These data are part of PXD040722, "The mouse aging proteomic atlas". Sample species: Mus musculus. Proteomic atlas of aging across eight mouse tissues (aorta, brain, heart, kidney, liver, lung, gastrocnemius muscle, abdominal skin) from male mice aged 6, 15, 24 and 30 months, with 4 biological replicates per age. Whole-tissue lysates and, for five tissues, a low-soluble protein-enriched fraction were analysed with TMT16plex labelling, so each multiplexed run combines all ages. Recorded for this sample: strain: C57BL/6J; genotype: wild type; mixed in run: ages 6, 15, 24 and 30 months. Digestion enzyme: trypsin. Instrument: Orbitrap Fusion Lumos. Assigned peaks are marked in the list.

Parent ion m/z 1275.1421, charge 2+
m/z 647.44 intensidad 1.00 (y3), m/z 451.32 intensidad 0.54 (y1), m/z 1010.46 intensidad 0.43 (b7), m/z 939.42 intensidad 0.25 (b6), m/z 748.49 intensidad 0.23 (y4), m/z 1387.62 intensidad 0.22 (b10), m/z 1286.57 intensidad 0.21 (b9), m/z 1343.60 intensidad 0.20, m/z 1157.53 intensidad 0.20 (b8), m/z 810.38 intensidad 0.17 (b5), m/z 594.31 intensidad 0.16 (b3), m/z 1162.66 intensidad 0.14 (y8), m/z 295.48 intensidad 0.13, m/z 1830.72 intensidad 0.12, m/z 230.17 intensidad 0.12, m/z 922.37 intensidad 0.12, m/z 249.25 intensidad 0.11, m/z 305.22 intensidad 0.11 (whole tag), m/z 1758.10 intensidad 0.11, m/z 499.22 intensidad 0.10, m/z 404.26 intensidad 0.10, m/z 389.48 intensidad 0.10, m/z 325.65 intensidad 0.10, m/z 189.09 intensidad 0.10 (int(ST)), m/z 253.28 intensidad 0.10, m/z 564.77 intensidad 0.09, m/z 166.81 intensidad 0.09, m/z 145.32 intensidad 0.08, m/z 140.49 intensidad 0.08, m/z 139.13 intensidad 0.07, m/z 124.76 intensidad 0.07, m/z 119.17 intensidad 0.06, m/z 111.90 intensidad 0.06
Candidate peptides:
1. (tmtpro)-SSDSEEAFETPESTTPVK(tmtpro)	very high
Modified residues: a TMTpro tag on the N-terminus and a TMTpro tag on K18; Precursor error: +0.7 ppm; Share of listed intensity explained: 65%; From protein: Transforming acidic coiled-coil-containing protein 2 (Tacc2, Q9JJG0); Position in protein: 138-155; Organism: Mus musculus; Measured neutral mass: 2548.270 Da; Residues whose order the peaks leave open: S1-D3, S4-E5, P11-T14, P16-V17